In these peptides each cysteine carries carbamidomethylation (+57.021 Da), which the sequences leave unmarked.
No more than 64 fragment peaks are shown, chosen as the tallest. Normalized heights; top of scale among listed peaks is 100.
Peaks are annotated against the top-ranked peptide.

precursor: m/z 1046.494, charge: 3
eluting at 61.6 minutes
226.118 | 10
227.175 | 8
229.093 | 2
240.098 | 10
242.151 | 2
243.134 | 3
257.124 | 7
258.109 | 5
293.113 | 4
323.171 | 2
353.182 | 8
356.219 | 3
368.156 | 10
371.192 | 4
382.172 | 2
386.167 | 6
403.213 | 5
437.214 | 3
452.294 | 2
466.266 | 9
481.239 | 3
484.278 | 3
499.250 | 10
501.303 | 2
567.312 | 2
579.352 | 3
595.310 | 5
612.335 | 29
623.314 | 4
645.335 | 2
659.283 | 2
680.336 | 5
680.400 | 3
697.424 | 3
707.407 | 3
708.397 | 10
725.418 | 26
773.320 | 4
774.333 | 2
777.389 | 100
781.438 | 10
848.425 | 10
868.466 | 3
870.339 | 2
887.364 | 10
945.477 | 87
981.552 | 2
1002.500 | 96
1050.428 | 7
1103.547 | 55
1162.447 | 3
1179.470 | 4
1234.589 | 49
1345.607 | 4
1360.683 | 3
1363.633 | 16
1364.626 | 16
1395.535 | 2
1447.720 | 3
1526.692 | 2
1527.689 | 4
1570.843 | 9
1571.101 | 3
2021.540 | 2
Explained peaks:
437.21,y3
623.31,y5
680.34,y6
777.39,y7
848.43,y8
945.48,y9
1002.50,y10
1103.55,y11
1234.59,y12
1363.63,y13
1526.69,y14
227.18,b2
356.22,b3
484.28,b4
612.34,b5
725.42,b6
466.27,b4-H2O
595.31,b5-NH3
707.41,b6-H2O
708.40,b6-NH3
697.42,a6
226.12,internal-PQ
229.09,internal-NN
240.10,internal-EQ-H2O
242.15,internal-QL
243.13,internal-LE
257.12,internal-QQ
258.11,internal-EQ
293.11,internal-YE
323.17,internal-GPAP
353.18,internal-LEQ-H2O
368.16,internal-EQQ-H2O
371.19,internal-LEQ
386.17,internal-EQQ
499.25,internal-LEQQ
1364.63,y13 13C
1527.69,y14 13C
Assignment: ILEQQLPQSSMGANNYEMTGPAPGSVFDR (confidence 0.99)
Modified residues: none | Formula: C134H209N37O46S2 | Matched intensity: 86% | Bonds covered: 16 of 28 | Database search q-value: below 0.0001 | Taxon: Schistosoma mansoni | Observed mass: 3136.460 Da | Order not fixed by the main ion series: P7-N15, S25-V26, F27-R29

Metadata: The specimen is from Schistosoma mansoni. The sample: material: esophageal fragment; time: adult, 45 days after mouse infection. Protein cleavage by trypsin.